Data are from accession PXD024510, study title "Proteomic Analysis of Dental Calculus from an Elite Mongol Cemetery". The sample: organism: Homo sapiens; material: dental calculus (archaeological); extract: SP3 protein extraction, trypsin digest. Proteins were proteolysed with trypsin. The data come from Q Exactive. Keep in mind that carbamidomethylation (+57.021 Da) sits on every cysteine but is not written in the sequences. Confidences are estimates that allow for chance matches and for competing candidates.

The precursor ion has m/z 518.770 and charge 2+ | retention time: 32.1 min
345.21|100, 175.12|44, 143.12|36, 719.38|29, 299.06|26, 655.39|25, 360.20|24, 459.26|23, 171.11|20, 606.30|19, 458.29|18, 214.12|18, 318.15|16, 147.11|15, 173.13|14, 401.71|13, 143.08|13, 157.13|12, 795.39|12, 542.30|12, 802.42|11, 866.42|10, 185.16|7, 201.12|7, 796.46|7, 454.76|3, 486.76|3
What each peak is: 175.12 = y1, 360.20 = y3, 459.26 = y4, 606.30 = y5, 719.38 = y6, 866.42 = y7, 171.11 = b2, 318.15 = b3, 542.30 = y5-64, 655.39 = y6-64, 802.42 = y7-64, 143.12 = a2, 486.76 = parent-64^2
First choice: GLM[Oxidation]LM[Oxidation]VGQR
Probability correct: 99%
Modified residues: oxidation on M3 and oxidation on M5 | Elemental formula: C42H77N13O13S2 | Theoretical neutral mass: 1035.5205 Da | Bonds covered: 6 of 8 | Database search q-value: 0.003 | Observed mass: 1035.525 Da | Residues whose order the peaks leave open: G1-L2, G7-Q8